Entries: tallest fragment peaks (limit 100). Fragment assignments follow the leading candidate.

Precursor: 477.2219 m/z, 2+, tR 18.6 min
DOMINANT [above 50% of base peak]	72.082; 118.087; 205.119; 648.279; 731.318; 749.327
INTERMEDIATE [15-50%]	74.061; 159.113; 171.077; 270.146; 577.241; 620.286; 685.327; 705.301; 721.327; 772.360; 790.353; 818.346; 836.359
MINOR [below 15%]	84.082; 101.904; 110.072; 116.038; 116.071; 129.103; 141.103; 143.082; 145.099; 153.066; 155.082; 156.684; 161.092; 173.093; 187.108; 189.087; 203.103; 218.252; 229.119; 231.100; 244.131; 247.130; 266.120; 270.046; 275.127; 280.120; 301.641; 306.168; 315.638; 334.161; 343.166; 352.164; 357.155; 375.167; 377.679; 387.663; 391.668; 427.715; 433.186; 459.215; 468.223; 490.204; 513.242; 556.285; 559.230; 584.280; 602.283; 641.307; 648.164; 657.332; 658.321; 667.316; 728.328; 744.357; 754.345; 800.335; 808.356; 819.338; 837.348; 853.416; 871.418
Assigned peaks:
  118.087 y1 +V
  205.119 y2 +S
  306.168 y3 +T
  433.186 b3 +REM[Oxidation]
  490.204 b4 +G
  577.241 b5 +S
  648.279 b6 +A
  749.327 b7 +T
  375.167 b7++
  836.359 b8 +S
  187.108 y2-H2O
  513.242 b5-CH4SO
  559.230 b5-H2O
  280.120 b5-H2O++
  584.280 b6-CH4SO
  315.638 b6-H2O++
  685.327 b7-CH4SO
  731.318 b7-H2O
  772.360 b8-CH4SO
  818.346 b8-H2O
  819.338 b8-NH3
  620.286 a6
  721.327 a7
  145.099 AT-CO internal
  155.082 AT-H2O internal
  161.092 TS-CO internal
  171.077 TS-H2O internal
  173.093 AT internal
  189.087 TS internal
  72.082 immonium V
  74.061 immonium T
Best hit: REM[Oxidation]GSATSV 99%
Modified residues: oxidation on M3
Bond coverage: 6 of 8
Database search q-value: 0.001
Taxon: Homo sapiens
Observed mass: 952.429 Da
Order taken from the database: R1-M3

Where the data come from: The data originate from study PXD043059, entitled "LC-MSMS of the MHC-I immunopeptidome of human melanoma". The sample under study is from Homo sapiens. Digestion: none; peptides measured without protease treatment. The instrument was orbitrap.